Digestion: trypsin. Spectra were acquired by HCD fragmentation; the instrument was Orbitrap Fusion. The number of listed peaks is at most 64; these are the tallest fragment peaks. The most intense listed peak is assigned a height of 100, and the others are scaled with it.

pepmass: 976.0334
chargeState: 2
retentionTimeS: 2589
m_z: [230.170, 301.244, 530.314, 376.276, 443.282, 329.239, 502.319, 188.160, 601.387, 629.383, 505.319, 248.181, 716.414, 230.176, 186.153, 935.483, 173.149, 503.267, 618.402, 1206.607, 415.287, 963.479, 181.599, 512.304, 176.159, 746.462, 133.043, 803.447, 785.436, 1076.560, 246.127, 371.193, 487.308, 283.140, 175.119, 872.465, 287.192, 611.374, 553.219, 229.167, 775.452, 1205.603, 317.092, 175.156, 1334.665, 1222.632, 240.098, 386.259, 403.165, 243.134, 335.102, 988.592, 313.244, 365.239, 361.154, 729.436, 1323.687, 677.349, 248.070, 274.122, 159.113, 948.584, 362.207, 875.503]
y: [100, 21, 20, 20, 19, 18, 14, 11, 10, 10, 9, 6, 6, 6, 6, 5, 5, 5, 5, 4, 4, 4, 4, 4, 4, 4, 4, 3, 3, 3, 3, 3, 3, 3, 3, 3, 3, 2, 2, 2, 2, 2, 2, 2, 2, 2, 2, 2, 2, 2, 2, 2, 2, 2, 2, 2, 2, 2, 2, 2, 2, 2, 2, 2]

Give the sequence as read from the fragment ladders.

The 2+ precursor at m/z 976.0334 corresponds to a neutral mass of 1950.052 Da.

Here is the y series, read from the C-terminus and starting from water plus a proton (19.018):
y1 376.276: +357.258 = K(+229.16)
y2 505.319: +129.043 = E
y3 618.402: +113.083 = L/I
y4 746.462: +128.060 = Q
y5 875.503: +129.041 = E
y6 988.592: +113.089 = L/I
Last y ion to MH+: 962.47 = residues left unassigned

From the N-terminus, the b series, with one proton (1.007) as its origin:
b1 329.239: +328.232 = V with the terminal +229.16
b2 443.282: +114.043 = N
b3 530.314: +87.032 = S
b4 629.383: +99.069 = V
b5 716.414: +87.031 = S
b6 803.447: +87.033 = S
b7 963.479: +160.032 = C(+57.02)
b8 1076.560: +113.081 = L/I
b9 1205.603: +129.043 = E

With a calculated mass of 1950.050 Da, [TMT6plex]-VNSVSSC[Carbamidomethyl]LEQLEK[TMT6plex] is the matched peptide. The steps do not tell L from I, so the letters chosen there are not shown by the ladders.

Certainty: very high
Assignments: 376.276 y1; 505.319 y2; 618.402 y3; 746.462 y4; 875.503 y5; 988.592 y6; 329.239 b1; 443.282 b2; 530.314 b3; 629.383 b4; 716.414 b5; 803.447 b6; 963.479 b7; 1076.560 b8; 1205.603 b9; 487.308 y2-H2O; 729.436 y4-NH3; 512.304 b3-H2O; 611.374 b4-H2O; 785.436 b6-H2O; 301.244 a1; 415.287 a2; 502.319 a3; 601.387 a4; 775.452 a6; 935.483 a7; 243.134 internal-LE; 246.127 internal-C[Carbamidomethyl]L-CO; 248.070 internal-SC[Carbamidomethyl]; 274.122 internal-C[Carbamidomethyl]L; 317.092 internal-SSC[Carbamidomethyl]-H2O; 335.102 internal-SSC[Carbamidomethyl]; 361.154 internal-SC[Carbamidomethyl]L; 371.193 internal-LEQ; 403.165 internal-C[Carbamidomethyl]LE; 133.043 imm. C(cam); 230.170 tag ion